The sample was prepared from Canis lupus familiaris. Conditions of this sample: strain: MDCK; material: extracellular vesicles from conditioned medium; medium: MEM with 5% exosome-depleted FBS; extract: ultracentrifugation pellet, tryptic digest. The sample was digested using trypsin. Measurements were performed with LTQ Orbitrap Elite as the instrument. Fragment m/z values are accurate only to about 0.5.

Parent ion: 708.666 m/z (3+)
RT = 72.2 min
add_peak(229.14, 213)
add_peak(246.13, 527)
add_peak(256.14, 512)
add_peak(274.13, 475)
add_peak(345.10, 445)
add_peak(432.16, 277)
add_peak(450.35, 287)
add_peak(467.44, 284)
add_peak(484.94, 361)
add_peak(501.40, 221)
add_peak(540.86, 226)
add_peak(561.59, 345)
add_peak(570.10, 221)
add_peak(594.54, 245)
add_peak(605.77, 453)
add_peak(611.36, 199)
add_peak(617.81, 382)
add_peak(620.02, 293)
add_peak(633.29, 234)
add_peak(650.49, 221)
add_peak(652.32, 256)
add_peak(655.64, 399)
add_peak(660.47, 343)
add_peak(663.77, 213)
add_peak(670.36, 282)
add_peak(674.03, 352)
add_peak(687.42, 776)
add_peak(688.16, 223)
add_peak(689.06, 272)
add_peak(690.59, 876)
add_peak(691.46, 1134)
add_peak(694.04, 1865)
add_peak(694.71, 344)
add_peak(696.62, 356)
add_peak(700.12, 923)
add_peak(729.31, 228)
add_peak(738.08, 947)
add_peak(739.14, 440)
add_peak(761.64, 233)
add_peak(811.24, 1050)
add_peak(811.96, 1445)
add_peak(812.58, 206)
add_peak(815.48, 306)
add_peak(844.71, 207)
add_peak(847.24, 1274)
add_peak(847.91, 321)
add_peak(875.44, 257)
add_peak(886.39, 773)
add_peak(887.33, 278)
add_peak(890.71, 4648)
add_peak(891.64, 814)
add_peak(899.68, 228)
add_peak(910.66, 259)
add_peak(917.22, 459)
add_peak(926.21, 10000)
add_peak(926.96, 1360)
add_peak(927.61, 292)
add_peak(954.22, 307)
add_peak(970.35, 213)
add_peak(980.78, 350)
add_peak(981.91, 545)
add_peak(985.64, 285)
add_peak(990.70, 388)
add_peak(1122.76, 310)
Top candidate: [Carbamidomethyl]-SEASAFGASHHVAYFEASAK (0.70); alternatively SE[Carbamidomethyl]ASAFGASHHVAYFEASAK (0.10)
Same sequence; the site is what is uncertain.
Species: Canis lupus
Observed mass: 2122.976 Da
Assigned peaks (best match): 926.21: y18++; 890.71: y17++; 847.24: b9-H2O+ or y16++; 811.24: y15++; 738.08: y14++; 886.39: y8+; 246.13: a2+; 256.14: b2-H2O+; 274.13: b2+; 345.10: b3+; 674.03: y12++; 815.48: y7+; 887.33: y8+ M+1; 432.16: b4+; 652.32: y6+